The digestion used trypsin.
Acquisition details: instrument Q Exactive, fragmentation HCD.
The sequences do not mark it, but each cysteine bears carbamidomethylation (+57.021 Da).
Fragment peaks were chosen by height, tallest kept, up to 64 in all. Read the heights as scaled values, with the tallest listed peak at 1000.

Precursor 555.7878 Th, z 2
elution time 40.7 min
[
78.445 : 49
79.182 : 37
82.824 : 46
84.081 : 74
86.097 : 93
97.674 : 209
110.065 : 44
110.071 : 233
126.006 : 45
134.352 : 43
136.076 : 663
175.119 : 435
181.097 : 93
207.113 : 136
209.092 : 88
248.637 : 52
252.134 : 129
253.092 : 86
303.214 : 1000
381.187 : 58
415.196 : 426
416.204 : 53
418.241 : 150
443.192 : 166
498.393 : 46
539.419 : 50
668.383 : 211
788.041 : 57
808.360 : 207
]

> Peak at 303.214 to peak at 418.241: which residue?
Observed 115.027, residue mass 115.027, matched to aspartate (D).

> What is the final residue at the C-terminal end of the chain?
Arginine, symbol R.

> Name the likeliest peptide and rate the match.
[Gln->pyro-Glu]-QPAYIHDKR
Match confidence: 99%
Could also be: -

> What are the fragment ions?
175.119 (y1) | 303.214 (y2) | 418.241 (y3) | 668.383 (y5) | 209.092 (b2) | 443.192 (b4) | 808.360 (b7) | 181.097 (a2) | 252.134 (a3) | 415.196 (a4) | 253.092 (HD internal) | 381.187 (HDK internal) | 84.081 (imm. K-NH3) | 86.097 (imm. L/I) | 110.071 (imm. H) | 136.076 (imm. Y)

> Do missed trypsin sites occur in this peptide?
No cut occurred after K8, so the count is 1.

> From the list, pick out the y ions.
y1, y2, y3 and y5.

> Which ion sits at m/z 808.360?
m/z 808.360 is labelled b7, which refers to the first 7 residues (QPAYIHD), charge 1+.